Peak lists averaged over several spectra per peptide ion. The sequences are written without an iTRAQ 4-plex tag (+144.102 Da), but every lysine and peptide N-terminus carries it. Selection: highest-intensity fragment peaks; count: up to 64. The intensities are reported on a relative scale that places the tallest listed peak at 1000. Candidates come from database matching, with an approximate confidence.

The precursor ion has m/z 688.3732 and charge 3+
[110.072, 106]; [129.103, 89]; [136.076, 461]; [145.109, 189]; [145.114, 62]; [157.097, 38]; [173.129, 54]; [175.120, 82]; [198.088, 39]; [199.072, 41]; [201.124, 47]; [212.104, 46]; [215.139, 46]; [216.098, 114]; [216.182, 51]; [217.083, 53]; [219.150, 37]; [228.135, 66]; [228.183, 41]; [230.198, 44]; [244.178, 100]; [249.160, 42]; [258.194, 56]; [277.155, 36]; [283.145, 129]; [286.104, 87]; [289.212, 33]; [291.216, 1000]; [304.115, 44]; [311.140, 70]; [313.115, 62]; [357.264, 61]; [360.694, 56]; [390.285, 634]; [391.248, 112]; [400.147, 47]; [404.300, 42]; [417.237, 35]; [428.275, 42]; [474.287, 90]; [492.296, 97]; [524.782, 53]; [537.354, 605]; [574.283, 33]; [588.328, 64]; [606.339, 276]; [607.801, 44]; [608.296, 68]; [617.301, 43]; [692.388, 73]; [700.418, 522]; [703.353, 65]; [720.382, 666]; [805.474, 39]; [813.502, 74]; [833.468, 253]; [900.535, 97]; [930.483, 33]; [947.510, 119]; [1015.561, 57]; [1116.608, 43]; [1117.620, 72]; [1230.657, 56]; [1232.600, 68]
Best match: VFTNNLNTDSLYFVK
Conf.: 99%
Theoretical neutral mass: 2062.0979 Da | Bonds covered: 14 of 14 | Order not shown by the fragments: none
Peak annotations: y1 at 291.216, y2 at 390.285, y3 at 537.354, y4 at 700.418, y5 at 813.502, y6 at 900.535, y7 at 1015.561, y8 at 1116.608, y9 at 1230.657, b1 at 244.178, b2 at 391.248, b3 at 492.296, b4 at 606.339, b5 at 720.382, b6 at 833.468, b7 at 947.510, b3-H2O at 474.287, b4-H2O at 588.328, b5-NH3 at 703.353, b7-NH3 at 930.483, b10-H2O at 1232.600, a1 at 216.182, a5 at 692.388, a6 at 805.474, internal-SL-CO at 173.129, internal-TN-H2O at 198.088, internal-TD-H2O at 199.072, internal-SL at 201.124, internal-TN at 216.098, internal-TD at 217.083, internal-NL at 228.135, internal-LY-CO at 249.160, internal-LY at 277.155, internal-YF-CO at 283.145, internal-TDS-H2O at 286.104, internal-TDS at 304.115, internal-YF at 311.140, Imm-Y at 136.076, whole tag at 145.109

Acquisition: Sample species: Plasmodium falciparum. Fragmentation technique: HCD.